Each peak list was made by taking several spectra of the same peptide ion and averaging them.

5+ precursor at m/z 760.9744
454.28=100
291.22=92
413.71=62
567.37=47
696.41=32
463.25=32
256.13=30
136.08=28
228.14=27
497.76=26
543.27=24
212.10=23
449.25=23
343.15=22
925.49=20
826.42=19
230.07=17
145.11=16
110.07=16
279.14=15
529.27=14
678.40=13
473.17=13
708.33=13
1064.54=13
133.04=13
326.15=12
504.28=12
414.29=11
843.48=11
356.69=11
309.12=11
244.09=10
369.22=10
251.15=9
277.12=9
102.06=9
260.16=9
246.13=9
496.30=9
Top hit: [+144.1021]-LTHSENVC[+57.0215]LNEEQNIHLLDNDPNNFEIYK[+144.1021] (highly likely)
Chemical formula: C159[13C]6H254N44[15N]2O55S | Bond coverage: 10 of 28
Fragment ions: y1 (291.22) | y2 (454.28) | y3 (567.37) | y4 (696.41) | y5 (843.48) | b3 (496.30) | b5^2+ (356.69) | b6 (826.42) | b6^2+ (413.71) | b7 (925.49) | b7^2+ (463.25) | b8^2+ (543.27) | y4-H2O (678.40) | PN internal (212.10) | LN internal (228.14) | EN internal (244.09) | IH internal (251.15) | FE internal (277.12) | THS internal (326.15) | imm E (102.06) | imm H (110.07) | imm C(cam) (133.04) | imm Y (136.08) | intact tag (145.11)

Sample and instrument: The sample under study is from Plasmodium falciparum. Ion dissociation was performed by HCD.